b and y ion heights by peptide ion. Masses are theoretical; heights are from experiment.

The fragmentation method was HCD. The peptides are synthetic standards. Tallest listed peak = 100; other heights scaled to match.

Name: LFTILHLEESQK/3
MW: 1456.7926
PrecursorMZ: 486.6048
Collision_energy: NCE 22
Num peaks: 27
147.11 1 y1
261.16 13 b2
275.17 1 y2
362.20 2 y3
362.21 2 b3
363.22 1 b6(2+)
367.19 1 y6(2+)
419.76 1 b7(2+)
435.72 2 y7(2+)
475.29 1 b4
484.28 1 b8(2+)
491.25 1 y4
492.26 7 y8(2+)
548.80 5 y9(2+)
548.81 5 b9(2+)
588.38 1 b5
592.32 1 b10(2+)
599.33 100 y10(2+)
620.29 2 y5
656.35 1 b11(2+)
672.86 29 y11(2+)
725.43 1 b6
733.37 2 y6
870.43 1 y7
983.52 1 y8
1096.60 1 y9
1096.60 1 b9

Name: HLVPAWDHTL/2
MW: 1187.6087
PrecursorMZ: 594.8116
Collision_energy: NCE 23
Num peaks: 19
132.10 8 y1
233.15 6 y2
251.15 99 b2
350.22 79 b3
370.21 11 y3
420.21 5 y7(2+)
478.74 38 b8(2+)
485.24 6 y4
518.31 2 b5
529.26 73 b9(2+)
671.31 8 y5
704.39 5 b6
742.35 3 y6
819.41 15 b7
839.40 100 y7
938.47 65 y8
956.47 6 b8
1051.56 15 y9
1057.52 3 b9

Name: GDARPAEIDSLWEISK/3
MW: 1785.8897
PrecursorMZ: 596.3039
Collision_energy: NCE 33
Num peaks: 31
147.11 16 y1
173.06 5 b2
234.14 31 y2
244.09 4 b3
249.13 8 b5(2+)
284.65 1 b6(2+)
331.68 2 y5(2+)
347.23 26 y3
349.17 15 b7(2+)
388.22 2 y6(2+)
400.19 14 b4
405.71 10 b8(2+)
463.22 5 b9(2+)
476.27 23 y4
506.74 6 b10(2+)
568.28 15 b6
656.32 2 b12(2+)
662.35 73 y5
697.33 100 b7
720.84 1 b13(2+)
775.43 16 y6
807.93 4 y14(2+)
810.41 15 b8
862.47 24 y7
925.44 17 b9
977.49 27 y8
1012.47 17 b10
1090.58 3 y9
1125.55 8 b11
1311.63 1 b12
1440.68 2 b13

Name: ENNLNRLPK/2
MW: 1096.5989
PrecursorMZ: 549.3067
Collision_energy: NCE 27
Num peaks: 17
147.11 8 y1
244.09 17 b2
244.17 100 y2
357.25 9 y3
358.14 14 b3
370.74 2 y6(2+)
371.19 7 b6(2+)
427.76 15 y7(2+)
471.22 5 b4
484.79 42 y8(2+)
513.35 9 y4
627.39 38 y5
740.48 19 y6
741.36 18 b6
854.45 74 b7
951.50 4 b8
968.56 2 y8

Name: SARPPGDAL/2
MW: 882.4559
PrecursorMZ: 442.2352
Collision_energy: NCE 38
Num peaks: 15
132.10 26 y1
159.08 5 b2
203.14 5 y2
206.62 1 b4(2+)
255.15 1 b5(2+)
283.66 1 b6(2+)
315.18 25 b3
412.23 2 b4
472.24 2 y5
566.30 4 b6
569.29 2 y6
681.33 100 b7
725.39 4 y7
752.37 7 b8
796.43 1 y8

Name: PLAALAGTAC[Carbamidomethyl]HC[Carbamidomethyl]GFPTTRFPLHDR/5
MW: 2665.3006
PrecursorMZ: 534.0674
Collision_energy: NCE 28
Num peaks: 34
175.12 14 y1
211.14 36 b2
214.11 5 y3(2+)
282.18 28 b3
290.15 3 y2
353.22 51 b4
413.89 34 y10(3+)
427.20 8 y3
462.91 1 y11(3+)
466.30 39 b5
521.28 9 y8(2+)
535.26 7 y13(3+)
537.34 8 b6
571.81 15 y9(2+)
580.95 13 y14(3+)
594.36 5 b7
620.33 100 y10(2+)
628.31 4 b18(3+)
634.29 17 y15(3+)
637.34 3 y5
640.80 10 b13(2+)
657.97 29 y16(3+)
691.66 22 y17(3+)
693.87 5 y11(2+)
710.66 99 y18(3+)
714.33 4 b14(2+)
722.38 12 y12(2+)
734.34 86 y19(3+)
772.04 23 y20(3+)
795.72 9 y21(3+)
802.39 10 y13(2+)
819.40 3 y22(3+)
870.92 5 y14(2+)
950.94 4 y15(2+)

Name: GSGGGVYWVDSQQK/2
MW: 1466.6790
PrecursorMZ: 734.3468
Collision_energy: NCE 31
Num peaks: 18
145.06 4 b2
147.11 19 y1
202.08 4 b3
275.17 8 y2
316.13 19 b5
403.23 5 y3
415.19 19 b6
490.26 33 y4
578.26 8 b7
605.29 52 y5
605.30 52 y10(2+)
704.36 64 y6
764.34 4 b8
863.40 7 b9
890.44 82 y7
1053.50 100 y8
1152.57 10 y9
1209.59 10 y10